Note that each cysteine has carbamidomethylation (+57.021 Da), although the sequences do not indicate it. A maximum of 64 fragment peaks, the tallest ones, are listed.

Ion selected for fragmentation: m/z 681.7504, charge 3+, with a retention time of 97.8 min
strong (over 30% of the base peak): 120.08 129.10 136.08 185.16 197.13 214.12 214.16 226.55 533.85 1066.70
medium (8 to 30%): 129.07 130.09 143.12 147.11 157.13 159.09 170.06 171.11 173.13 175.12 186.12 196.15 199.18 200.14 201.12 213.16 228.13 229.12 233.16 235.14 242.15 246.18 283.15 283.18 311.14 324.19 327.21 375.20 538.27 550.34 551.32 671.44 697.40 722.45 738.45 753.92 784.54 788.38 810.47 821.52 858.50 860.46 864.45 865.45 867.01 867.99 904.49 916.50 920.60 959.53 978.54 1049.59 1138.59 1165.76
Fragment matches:
120.08 → F immonium
129.10 → y1-H2O
130.09 → y1-NH3
136.08 → Y immonium
147.11 → y1
173.13 → y3++
185.16 → int IV-CO
186.12 → int GK
197.13 → int VP
200.14 → int NI-CO
213.16 → int IV
214.12 → int VN
214.16 → a2
228.13 → int NI
242.15 → b2
246.18 → y2
283.15 → int FY-CO
283.18 → int PGK
311.14 → int FY
324.19 → b3-NH3
375.20 → int NIF
533.85 → y10++
538.27 → int NIFY
550.34 → b5-H2O
551.32 → b5-NH3
671.44 → y6
697.40 → b6-H2O
738.45 → y13++
860.46 → b7-H2O
959.53 → b8-H2O
1066.70 → y10
1165.76 → y11
Proposed sequence: QIVNIFYVPGKLVNIVVK
Certainty: 99%
Modifications: none
Elemental formula: C99H163N23O23
Precursor error: +0.1 ppm
Backbone bonds with an ion: 8 of 17
Species: Fervidobacterium pennivorans
Precursor neutral mass: 2042.229 Da

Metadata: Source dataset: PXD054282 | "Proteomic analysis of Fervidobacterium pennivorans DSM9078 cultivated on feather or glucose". Source organism: Fervidobacterium pennivorans DSM 9078. Sample conditions: strain: DSM 9078; genome: CP003260. Digestion was done with trypsin. Note that the instrument was Orbitrap Exploris 480.